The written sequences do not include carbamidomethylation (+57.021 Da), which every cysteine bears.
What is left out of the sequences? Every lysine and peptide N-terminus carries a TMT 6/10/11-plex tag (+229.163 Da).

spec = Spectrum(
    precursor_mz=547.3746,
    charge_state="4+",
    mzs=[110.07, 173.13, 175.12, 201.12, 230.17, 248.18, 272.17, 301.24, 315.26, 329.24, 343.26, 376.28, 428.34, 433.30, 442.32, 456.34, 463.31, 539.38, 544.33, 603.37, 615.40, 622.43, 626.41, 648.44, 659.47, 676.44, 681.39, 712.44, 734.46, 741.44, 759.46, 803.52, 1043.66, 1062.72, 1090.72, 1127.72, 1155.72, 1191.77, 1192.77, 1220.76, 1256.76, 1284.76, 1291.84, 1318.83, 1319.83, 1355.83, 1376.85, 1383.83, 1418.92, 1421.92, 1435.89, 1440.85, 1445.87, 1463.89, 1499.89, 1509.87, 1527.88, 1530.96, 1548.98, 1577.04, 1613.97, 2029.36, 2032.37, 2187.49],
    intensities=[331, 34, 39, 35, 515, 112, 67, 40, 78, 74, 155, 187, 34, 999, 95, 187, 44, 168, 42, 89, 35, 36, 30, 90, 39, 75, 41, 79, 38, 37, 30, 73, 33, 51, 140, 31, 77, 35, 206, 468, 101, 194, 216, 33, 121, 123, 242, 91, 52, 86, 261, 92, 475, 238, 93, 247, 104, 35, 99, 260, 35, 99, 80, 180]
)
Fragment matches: whole tag (230.17) | a1 (315.26) | b1 (343.26) | y1 (376.28) | y10^3+ (615.40) | b7-H2O^2+ (626.41) | b5 (1043.66)
Peptide matches:
1. LKQSQLLALKK	0.90
Elemental formula: C90[13C]16H188N20[15N]4O23; Calculated mass: 2185.4697 Da; Mass error: -0.2 ppm; Backbone bonds with an ion: 3 of 10; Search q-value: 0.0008; Observed mass: 2185.469 Da; Stretches of unproven order: K2-Q5, L6-K10

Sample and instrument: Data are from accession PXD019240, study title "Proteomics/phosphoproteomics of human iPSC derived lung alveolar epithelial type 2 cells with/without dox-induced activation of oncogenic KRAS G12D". This one is from Homo sapiens. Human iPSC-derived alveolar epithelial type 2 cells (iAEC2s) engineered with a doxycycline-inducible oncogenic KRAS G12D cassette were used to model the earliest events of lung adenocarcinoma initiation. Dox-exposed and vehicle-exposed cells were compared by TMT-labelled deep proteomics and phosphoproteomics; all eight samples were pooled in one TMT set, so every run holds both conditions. Recorded for this sample: strain: iPSC line with NKX2-1 GFP and SFTPC tdTomato reporters; material: iPSC-derived alveolar epithelial type 2 cells; genotype: doxycycline-inducible KRAS G12D in AAVS1; extract: whole proteome; tmt mix: doxycycline vs vehicle. Protease for the digest: trypsin. Mass spectrometer: Q Exactive HF-X. Peaks come from MaxQuant's processed lists, in which most multiply charged fragments are given as 1+.